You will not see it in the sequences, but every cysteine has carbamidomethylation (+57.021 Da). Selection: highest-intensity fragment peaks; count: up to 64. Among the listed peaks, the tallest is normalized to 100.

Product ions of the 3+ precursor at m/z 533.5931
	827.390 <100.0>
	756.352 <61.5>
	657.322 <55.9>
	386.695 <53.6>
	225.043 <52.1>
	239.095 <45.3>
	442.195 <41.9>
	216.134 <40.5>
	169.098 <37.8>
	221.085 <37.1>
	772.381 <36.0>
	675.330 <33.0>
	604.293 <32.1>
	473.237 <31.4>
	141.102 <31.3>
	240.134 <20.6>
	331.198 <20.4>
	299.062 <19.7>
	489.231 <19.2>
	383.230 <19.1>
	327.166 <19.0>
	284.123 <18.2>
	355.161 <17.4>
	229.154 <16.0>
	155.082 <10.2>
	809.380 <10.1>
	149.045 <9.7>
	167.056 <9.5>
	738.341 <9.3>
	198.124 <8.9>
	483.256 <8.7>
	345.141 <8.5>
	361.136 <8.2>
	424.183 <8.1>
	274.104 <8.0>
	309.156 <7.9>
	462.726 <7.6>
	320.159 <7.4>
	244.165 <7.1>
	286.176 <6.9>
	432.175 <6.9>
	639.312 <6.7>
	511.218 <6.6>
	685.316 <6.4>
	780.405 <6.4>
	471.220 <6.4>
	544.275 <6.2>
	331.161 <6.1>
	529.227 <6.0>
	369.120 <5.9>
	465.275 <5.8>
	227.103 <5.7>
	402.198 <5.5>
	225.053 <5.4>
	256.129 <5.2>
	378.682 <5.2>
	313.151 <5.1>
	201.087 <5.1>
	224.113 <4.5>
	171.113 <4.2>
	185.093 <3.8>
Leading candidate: GPEAKSDAAPAASDSKP [99%]
Mods: none; Elemental formula: C66H107N19O27; Error: -0.6 ppm; Matched intensity: 68%; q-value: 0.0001; Species: Mus musculus; Order not shown by the fragments: G1-P2, S6-D7, A12-D14, K16-P17
Fragment assignments:
141.10,internal-AP-CO
155.08,b2
169.10,internal-AP
198.12,internal-KS-H2O
201.09,internal-EA
216.13,internal-KS
227.10,internal-PE
240.13,internal-AAP
244.17,y2
256.13,a3
274.10,internal-SDA
284.12,b3
313.15,internal-KSD-H2O
327.17,a4
331.16,internal-KSD
331.20,y3
345.14,internal-SDAA
355.16,b4
361.14,internal-ASDS
378.68,b8++
386.70,y8++
402.20,internal-AKSD
442.20,internal-PAASD
462.73,b10++
483.26,b5
529.23,internal-PAASDS
604.29,y6
657.32,y7-H2O
675.33,y7
685.32,b7
738.34,b8-H2O
756.35,b8
772.38,y8
809.38,b9-H2O
827.39,b9

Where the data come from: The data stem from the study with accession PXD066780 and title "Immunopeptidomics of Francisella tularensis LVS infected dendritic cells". No digest: the peptides were measured without adding a protease. Instrument for these spectra: Q Exactive.